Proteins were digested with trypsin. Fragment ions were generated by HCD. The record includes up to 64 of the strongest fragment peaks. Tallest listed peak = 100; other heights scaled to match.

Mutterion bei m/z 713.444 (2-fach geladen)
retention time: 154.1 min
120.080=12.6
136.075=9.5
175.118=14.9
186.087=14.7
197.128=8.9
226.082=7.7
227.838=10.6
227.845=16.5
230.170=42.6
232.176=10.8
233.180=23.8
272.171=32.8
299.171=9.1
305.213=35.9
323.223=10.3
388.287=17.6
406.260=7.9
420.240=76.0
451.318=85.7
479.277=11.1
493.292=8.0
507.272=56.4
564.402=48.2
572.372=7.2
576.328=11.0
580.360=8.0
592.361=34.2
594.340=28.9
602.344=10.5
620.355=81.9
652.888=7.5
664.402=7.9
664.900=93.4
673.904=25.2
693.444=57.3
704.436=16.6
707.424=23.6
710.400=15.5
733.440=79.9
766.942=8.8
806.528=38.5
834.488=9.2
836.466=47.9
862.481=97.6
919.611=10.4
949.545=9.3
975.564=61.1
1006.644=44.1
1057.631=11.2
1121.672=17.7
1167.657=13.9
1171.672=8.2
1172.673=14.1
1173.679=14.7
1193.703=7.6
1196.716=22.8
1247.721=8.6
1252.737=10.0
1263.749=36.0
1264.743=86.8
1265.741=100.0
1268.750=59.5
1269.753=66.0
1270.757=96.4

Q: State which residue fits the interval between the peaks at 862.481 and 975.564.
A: The two peaks differ by 113.083; this matches leucine or isoleucine (L/I), residue mass 113.084.

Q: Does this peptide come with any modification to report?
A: Yes. What should be reported: a TMTpro tag on the N-terminus and a TMTpro tag on K7.

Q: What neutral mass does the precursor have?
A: Mass (neutral) 1424.873 Da, computed as (m/z − 1.00728) × 2.

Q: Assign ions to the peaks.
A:
- 305.21: cleaved tag
- 420.24: b1
- 451.32: y1
- 479.28: a2
- 507.27: b2
- 564.40: y2
- 592.36: a3
- 602.34: b3-H2O
- 620.36: b3
- 693.44: y3
- 704.44: p-H2O++
- 733.44: b4
- 806.53: y4
- 834.49: a5
- 862.48: b5
- 919.61: y5
- 975.56: b6
- 1006.64: y6

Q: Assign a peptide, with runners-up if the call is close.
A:
* [+304.2071]-DSLIELK[+304.2071] | 99%
Looks chimeric with: [+304.2071]-TSTLELQNQLDEYK[+304.2071]EK[+304.2071], 4+, precursor 713.65. Ions: b2 493.29, y2 580.36, b3 594.34, b4 707.42, b5 836.47, b6 949.55